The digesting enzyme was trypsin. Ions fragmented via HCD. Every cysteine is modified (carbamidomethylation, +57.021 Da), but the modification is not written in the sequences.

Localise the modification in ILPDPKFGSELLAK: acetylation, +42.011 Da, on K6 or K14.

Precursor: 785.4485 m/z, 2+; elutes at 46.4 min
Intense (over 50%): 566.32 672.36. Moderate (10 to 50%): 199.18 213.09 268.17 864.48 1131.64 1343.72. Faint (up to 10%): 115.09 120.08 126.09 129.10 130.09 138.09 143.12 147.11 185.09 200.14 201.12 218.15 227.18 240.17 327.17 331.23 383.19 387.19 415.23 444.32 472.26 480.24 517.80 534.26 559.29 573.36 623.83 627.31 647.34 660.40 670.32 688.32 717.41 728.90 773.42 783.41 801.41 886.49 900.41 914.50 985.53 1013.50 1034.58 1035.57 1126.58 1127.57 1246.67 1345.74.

The peptide is ILPDPK(ac)FGSELLAK, with the modification on K6. A fit to y2 at 218.15, y7 at 717.41 and y8 at 864.48 is obtained with K6 and not with K14.

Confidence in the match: 0.90
Peaks accounted for:
672.36,y12++
566.32,y10++
1131.64,y10
199.18,a2
864.48,y8
1343.72,y12
213.09,internal PD
268.17,internal PK(ac)
717.41,y7
227.18,b2
218.15,y2
185.09,internal PD-CO
728.90,y13++
147.11,y1
126.09,imm. K(ac)-NH3
480.24,internal PDPK(ac)
129.10,y1-H2O
415.23,internal PK(ac)F
1034.58,y9
1246.67,y11
383.19,internal DPK(ac)
688.32,internal PK(ac)FGSE
240.17,internal PK(ac)-CO
331.23,y3
130.09,y1-NH3
444.32,y4
623.83,y11++
627.31,internal PDPK(ac)F
472.26,internal PK(ac)FG
1126.58,b10
660.40,y6
200.14,y2-H2O
120.08,imm. F
201.12,y2-NH3
387.19,internal GSEL
559.29,internal PK(ac)FGS
517.80,y9++
573.36,y5
143.12,imm. K(ac)